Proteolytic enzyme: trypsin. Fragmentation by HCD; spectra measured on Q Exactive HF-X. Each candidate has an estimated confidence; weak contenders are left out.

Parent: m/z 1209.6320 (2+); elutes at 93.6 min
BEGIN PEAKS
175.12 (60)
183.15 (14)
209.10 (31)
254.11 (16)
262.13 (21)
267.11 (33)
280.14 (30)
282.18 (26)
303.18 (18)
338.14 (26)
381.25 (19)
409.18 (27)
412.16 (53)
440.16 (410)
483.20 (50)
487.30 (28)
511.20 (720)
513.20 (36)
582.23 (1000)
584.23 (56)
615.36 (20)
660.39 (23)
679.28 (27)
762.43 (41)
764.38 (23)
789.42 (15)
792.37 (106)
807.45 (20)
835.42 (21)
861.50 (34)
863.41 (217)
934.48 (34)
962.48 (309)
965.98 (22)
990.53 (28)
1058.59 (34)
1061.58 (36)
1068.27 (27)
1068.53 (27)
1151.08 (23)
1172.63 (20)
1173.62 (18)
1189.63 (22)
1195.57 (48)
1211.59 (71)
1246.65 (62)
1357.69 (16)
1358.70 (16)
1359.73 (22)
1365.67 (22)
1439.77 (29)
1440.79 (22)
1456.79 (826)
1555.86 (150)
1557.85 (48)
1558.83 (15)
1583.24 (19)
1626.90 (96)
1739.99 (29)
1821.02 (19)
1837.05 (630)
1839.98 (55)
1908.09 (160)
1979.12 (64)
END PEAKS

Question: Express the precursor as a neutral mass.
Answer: Using (m/z − 1.00728) × 2, the mass is 2417.249 Da.

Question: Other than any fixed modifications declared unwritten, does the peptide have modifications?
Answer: Yes, this peptide has acetylation on the N-terminus.

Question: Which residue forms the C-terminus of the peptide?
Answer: Arginine (R)

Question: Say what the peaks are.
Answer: 175.12: y1; 303.18: y2; 487.30: y4; 615.36: y5; 762.43: y6; 861.50: y7; 990.53: y8; 1061.58: y9; 1189.63: y10; 1246.65: y11; 1359.73: y12; 1456.79: y13; 1555.86: y14; 1626.90: y15; 1739.99: y16; 1837.05: y17; 1908.09: y18; 1979.12: y19; 1058.59: y20(2+); 440.16: b3; 511.20: b4; 582.23: b5; 679.28: b6; 792.37: b7; 863.41: b8; 962.48: b9; 1357.69: b13; 1439.77: y13-NH3; 412.16: a3; 483.20: a4; 764.38: a7; 835.42: a8; 934.48: a9; 209.10: internal HA; 267.11: internal EH; 280.14: internal HAA; 282.18: internal APL; 338.14: internal EHA; 381.25: internal PLAV; 409.18: internal EHAA; 1358.70: b13 isotope

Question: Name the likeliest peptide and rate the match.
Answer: [+42.0106]-MEHAAPLAVPLGQAEVFQALQR
Match confidence: very strong
Alternatives: n/a

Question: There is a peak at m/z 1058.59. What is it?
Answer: m/z 1058.59 is due to y20(2+), that is, the last 20 residues (HAAPLAVPLGQAEVFQALQR), charge 2+.